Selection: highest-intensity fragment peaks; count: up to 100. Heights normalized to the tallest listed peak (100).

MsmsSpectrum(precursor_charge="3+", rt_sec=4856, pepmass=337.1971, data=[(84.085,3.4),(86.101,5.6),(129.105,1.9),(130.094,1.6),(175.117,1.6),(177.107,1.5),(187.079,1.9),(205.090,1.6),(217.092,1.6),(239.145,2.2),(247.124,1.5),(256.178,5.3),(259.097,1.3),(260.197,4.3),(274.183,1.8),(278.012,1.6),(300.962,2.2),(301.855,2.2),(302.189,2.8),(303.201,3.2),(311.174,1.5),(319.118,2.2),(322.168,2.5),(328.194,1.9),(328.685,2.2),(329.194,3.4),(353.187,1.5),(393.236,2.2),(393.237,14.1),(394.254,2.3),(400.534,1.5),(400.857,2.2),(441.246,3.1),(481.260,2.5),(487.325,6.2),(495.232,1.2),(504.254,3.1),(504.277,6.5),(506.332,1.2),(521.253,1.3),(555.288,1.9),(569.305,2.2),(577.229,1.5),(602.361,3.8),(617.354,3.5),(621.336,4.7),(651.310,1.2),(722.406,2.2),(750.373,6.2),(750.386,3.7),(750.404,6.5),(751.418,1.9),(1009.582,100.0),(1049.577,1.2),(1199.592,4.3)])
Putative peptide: VRHIDEIK
Chance of being right: 90%
Other possibilities: none
Elemental formula: C44H76N14O13 | Calculated mass: 1008.5716 Da | Error: -2.1 ppm | Cleavages seen: 5 of 7 | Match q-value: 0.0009 | Species: Helicobacter pylori | Neutral mass: 1008.569 Da | Order not fixed by the main ion series: V1-R2, I7-K8
Identified fragments: 260.197 (y_2); 504.277 (y_4); 617.354 (y_5); 256.178 (b_2); 393.236 (b_3); 506.332 (b_4); 621.336 (b_5); 311.174 (b_5^2); 750.386 (b_6); 129.105 (y_1-H2O); 239.145 (b_2-NH3); 1009.582 (parent)

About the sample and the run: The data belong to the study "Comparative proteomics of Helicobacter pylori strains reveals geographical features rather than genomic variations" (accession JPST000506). The sample: organism: Helicobacter pylori. Digestion was done with trypsin.